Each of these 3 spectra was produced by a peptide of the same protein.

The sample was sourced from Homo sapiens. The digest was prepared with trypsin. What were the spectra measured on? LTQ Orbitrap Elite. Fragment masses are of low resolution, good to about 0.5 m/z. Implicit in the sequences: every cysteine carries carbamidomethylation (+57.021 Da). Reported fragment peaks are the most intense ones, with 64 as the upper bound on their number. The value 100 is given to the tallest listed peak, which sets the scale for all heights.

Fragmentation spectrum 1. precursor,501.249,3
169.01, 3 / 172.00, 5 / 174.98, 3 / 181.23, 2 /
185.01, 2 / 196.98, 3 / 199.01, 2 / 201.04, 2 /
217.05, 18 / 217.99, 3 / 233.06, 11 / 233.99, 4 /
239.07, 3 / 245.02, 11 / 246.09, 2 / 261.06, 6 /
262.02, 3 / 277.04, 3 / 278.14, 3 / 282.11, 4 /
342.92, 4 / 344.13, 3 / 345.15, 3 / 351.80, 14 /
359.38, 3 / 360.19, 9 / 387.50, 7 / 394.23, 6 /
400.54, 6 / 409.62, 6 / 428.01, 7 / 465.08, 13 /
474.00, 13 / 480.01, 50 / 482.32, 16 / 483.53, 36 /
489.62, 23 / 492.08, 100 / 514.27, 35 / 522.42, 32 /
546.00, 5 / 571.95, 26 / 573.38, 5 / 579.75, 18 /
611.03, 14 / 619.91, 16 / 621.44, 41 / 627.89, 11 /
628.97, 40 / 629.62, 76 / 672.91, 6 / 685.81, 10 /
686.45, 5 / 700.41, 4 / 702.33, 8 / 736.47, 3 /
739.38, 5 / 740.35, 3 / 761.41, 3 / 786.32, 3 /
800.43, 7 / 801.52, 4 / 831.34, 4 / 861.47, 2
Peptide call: M(ox)IVDPVEPHGEMK(+4) (0.98)
Ions assigned: 233.06: a2 | 261.06: b2 | 282.11: y2 | 351.80: y6^2 | 360.19: b3 | 514.27: y9^2 | 571.95: y10^2 | 611.03: b11^2 | 621.44: y11^2 | 702.33: y6 | 800.43: b7 | 801.52: b7 M+1 | 831.34: y7

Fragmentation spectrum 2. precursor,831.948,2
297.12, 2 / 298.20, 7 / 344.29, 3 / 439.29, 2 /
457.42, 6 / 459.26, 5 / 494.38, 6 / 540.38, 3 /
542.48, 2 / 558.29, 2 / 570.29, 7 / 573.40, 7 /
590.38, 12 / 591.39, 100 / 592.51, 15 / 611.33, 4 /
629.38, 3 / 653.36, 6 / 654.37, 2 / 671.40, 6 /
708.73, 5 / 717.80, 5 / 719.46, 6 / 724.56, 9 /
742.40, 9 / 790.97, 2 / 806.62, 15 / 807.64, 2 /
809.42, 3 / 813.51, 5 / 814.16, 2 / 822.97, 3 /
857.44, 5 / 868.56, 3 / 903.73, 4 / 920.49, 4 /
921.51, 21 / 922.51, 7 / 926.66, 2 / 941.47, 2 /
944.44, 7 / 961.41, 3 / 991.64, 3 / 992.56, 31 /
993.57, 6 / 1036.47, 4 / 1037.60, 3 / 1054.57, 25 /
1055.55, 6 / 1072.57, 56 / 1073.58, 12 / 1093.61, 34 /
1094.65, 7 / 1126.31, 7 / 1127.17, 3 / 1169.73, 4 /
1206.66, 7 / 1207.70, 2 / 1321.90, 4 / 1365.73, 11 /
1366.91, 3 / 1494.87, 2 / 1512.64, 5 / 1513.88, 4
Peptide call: LDLDLTADSQPPVFK(+4) (0.99)
Ions assigned: 298.20: y2 | 439.29: b4-H2O | 494.38: y4 | 570.29: b5 | 573.40: y5-H2O | 591.39: y5 | 592.51: y5 M+1 | 653.36: b6-H2O | 671.40: b6 | 719.46: y6 | 724.56: b7-H2O | 742.40: b7 | 806.62: y7 | 807.64: y7 M+1 | 822.97: parent-H2O^2 | 857.44: b8 | 921.51: y8 | 922.51: y8 M+1 | 944.44: b9 | 992.56: y9 | 993.57: y9 M+1 | 1054.57: b10-H2O | 1072.57: b10 | 1073.58: b10 M+1 | 1093.61: y10 | 1094.65: y10 M+1 | 1169.73: b11 | 1206.66: y11 | 1207.70: y11 M+1 | 1365.73: b13 | 1366.91: b13 M+1 | 1494.87: b14-H2O | 1512.64: b14

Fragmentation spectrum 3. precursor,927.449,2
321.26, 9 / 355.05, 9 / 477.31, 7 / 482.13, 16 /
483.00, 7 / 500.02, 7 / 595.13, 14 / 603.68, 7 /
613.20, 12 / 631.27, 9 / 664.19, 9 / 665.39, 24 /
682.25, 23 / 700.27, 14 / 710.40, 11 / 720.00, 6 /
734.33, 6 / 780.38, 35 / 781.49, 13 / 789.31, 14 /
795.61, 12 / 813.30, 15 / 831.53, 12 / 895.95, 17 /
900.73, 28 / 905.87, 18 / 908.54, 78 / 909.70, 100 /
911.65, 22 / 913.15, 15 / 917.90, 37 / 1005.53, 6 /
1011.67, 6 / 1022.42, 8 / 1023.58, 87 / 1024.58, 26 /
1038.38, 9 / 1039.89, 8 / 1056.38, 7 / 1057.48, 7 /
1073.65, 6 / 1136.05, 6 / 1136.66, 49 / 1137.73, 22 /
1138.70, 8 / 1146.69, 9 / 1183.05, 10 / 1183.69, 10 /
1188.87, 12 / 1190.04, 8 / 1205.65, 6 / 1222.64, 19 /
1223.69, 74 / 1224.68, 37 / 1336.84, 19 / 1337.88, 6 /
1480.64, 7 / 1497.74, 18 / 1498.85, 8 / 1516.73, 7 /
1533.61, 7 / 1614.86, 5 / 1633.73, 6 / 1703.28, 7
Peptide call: EEDGSLSLDGADSTGVVAK(+4) (0.99)
Ions assigned: 321.26: y3 | 477.31: y5 | 613.20: b6-H2O | 631.27: b6 | 665.39: y7 | 700.27: b7-H2O | 780.38: y8 | 781.49: y8 M+1 | 813.30: b8-H2O | 831.53: b8 | 908.54: y10 | 1005.53: y11-H2O | 1023.58: y11 | 1024.58: y11 M+1 | 1056.38: b11-H2O | 1136.66: y12 | 1137.73: y12 M+1 | 1205.65: y13-H2O | 1223.69: y13 | 1224.68: y13 M+1 | 1336.84: y14 | 1337.88: y14 M+1 | 1516.73: b16-NH3 | 1533.61: b16 | 1614.86: b17-H2O

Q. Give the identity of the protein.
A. Transcription intermediary factor 1-beta (TRIM28, Q13263).

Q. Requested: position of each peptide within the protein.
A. MIVDPVEPHGEMK (378-390), LDLDLTADSQPPVFK (493-507), EEDGSLSLDGADSTGVVAK (677-695).

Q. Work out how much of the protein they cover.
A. Out of 835 residues, 47; that is 6%.